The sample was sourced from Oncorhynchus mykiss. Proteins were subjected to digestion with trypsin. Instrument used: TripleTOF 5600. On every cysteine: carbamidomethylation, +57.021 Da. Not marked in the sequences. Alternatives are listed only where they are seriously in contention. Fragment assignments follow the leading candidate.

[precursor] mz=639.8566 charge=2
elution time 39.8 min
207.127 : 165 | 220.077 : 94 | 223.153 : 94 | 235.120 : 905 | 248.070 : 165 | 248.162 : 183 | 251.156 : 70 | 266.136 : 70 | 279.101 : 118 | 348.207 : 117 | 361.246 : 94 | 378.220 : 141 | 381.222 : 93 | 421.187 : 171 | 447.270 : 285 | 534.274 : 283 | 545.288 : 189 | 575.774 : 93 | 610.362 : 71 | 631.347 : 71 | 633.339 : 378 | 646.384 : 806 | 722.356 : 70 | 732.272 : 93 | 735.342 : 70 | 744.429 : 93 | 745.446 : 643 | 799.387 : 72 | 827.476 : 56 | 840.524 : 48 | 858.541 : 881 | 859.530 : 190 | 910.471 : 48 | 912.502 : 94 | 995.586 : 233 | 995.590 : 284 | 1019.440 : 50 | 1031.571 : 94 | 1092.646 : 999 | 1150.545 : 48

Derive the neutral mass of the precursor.
1277.699 Da, i.e. (m/z − 1.00728) × 2.

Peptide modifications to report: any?
The answer is no.

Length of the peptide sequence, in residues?
A total of 12 residues.

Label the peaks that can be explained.
248.16 is y2 +TK, 646.38 is y6, 745.45 is y7 +V, 858.54 is y8 +L, 995.59 is y9 +H, 1092.65 is y10 +P, 421.19 is b4, 534.27 is b5 +L, 633.34 is b6 +V, 1031.57 is b10, 840.52 is y8-H2O, 912.50 is b9-H2O, 631.35 is precursor-NH3++, 207.13 is int. PH-CO, 235.12 is int. PH, 348.21 is int. PHL

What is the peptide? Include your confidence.
ADPHLVPSITTK, very strong

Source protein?
Cytochrome c oxidase subunit 5B, mitochondrial (LOC110523434, A0A8C7LWA8), residues 97 to 108.